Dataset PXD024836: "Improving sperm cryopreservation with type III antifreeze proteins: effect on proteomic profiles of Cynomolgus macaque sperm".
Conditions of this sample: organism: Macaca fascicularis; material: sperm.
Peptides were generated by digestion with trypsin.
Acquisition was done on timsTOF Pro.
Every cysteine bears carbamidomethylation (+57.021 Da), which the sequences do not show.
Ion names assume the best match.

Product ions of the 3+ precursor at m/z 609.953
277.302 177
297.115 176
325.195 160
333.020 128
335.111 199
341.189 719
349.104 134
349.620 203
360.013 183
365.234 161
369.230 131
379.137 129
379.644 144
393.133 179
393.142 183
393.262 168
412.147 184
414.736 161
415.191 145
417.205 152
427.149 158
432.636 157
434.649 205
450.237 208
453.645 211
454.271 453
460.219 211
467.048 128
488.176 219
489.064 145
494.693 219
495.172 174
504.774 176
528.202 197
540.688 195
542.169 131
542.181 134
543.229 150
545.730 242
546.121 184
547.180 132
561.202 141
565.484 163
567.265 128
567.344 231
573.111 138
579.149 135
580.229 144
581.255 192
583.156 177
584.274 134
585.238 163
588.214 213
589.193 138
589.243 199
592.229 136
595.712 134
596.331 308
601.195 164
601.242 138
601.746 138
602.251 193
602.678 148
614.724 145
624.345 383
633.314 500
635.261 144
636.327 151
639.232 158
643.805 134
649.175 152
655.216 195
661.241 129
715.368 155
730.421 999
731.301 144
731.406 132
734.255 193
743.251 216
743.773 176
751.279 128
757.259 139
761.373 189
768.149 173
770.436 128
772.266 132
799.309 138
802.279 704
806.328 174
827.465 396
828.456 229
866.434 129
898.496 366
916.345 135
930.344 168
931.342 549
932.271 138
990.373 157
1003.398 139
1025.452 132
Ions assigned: y_3 = 341.19 | y_4 = 454.27 | y_6 = 730.42 | y_7 = 827.47 | y_8 = 898.50 | b_5 = 655.22 | b_6 = 802.28 | b_7 = 930.34 | b_6-17^2 = 393.13
ID: NCQHDFQAPYLLHGK (0.99)
Monoisotopic mass: 1826.8522 Da
Share of listed intensity explained: 21%
Bonds covered: 7 of 14
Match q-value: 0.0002
Precursor neutral mass: 1826.837 Da
Residues whose order the peaks leave open: N1-D5, Y10-L11, H13-K15